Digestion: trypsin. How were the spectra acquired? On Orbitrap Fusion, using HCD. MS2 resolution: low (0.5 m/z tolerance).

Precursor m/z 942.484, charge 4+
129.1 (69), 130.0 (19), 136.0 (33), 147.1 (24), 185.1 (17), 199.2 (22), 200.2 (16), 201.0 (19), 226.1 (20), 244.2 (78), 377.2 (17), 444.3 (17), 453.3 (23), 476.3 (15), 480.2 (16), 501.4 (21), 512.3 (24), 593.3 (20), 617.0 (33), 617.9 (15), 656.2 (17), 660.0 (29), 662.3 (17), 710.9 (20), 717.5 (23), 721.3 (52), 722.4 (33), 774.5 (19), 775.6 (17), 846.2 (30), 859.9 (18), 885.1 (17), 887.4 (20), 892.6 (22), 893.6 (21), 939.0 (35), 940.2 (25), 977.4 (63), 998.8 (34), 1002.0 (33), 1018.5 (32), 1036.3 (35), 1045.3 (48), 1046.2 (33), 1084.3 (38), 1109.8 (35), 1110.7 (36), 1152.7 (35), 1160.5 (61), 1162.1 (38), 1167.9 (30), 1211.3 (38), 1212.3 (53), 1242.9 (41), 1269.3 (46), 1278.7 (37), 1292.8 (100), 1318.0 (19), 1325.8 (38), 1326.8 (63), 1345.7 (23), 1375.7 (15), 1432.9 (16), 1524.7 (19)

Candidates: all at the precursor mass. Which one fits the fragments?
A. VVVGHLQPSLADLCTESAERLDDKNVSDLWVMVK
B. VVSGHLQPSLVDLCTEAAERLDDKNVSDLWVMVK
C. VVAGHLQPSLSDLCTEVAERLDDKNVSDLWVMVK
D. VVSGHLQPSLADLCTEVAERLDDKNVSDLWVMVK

B, i.e. VVSGHLQPSLVDLCTEAAERLDDKNVSDLWVMVK. Matched ions (b and y): 16 for A, 26 for B, 19 for C and 23 for D.

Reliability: near certain, 99%
Annotated peaks:
129.1  y1-H2O
977.4  y8
1160.5  y20^2
721.3  b7
1045.3  y18^2
1325.8  y23^2
1109.8  y19^2
617.0  b12^2
1018.5  b10
846.2  y22^3
1167.9  b22^2
660.0  y11^2
147.1  y1
1345.7  b13
453.3  b9^2
717.5  y12^2
199.2  b2
887.4  b9-H2O
593.3  b6
859.9  b24^3
662.3  y5
377.2  y3
480.2  b5
476.3  y4